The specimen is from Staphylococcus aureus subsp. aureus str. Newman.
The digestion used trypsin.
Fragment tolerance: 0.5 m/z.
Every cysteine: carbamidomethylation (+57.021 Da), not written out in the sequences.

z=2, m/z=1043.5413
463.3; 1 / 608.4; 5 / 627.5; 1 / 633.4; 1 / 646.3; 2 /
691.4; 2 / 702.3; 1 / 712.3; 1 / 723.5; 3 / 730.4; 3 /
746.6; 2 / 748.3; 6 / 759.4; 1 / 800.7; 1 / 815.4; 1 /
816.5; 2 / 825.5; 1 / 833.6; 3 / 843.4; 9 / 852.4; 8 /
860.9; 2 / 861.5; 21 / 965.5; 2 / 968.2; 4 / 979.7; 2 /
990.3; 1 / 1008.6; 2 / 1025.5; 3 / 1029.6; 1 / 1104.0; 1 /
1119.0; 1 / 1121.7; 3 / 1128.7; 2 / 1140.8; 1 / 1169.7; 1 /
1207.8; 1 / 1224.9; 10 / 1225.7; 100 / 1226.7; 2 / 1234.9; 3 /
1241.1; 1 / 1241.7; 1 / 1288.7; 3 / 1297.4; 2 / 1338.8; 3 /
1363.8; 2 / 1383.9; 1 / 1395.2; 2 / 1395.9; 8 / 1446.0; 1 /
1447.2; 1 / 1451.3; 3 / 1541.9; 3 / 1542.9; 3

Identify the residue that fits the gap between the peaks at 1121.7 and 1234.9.
Here the gap is 113.2, a match for leucine or isoleucine (L/I) with its residue mass of 113.1.

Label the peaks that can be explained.
608.4 [y5], 723.5 [y6 +D], 852.4 [y7 +E], 965.5 [y8 +I], 1225.7 [y10 +PY], 1338.8 [y11 +I], 1395.9 [y12 +G], 691.4 [b6], 748.3 [b7 +G], 861.5 [b8 +I], 1121.7 [b10 +PY], 1234.9 [b11 +I], 730.4 [b7-H2O], 843.4 [b8-H2O], 833.6 [a8], 1226.7 [y10 isotope]

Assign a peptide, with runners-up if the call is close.
AYLDDLGIPYIEDPNLVR[Label:13C(6)15N(4)]
Est. probability: 0.99
Alternatives: n/a

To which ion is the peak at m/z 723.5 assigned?
m/z 723.5 = y6; the last 6 residues (DPNLVR), charge 1+.

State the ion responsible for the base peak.
The peak at m/z 1225.7 is assigned to y10, which represents the last 10 residues (PYIEDPNLVR), charge 1+.

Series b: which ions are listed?
b6, b7, b8, b10 and b11.

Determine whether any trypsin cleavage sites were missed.
Missed cleavages: none.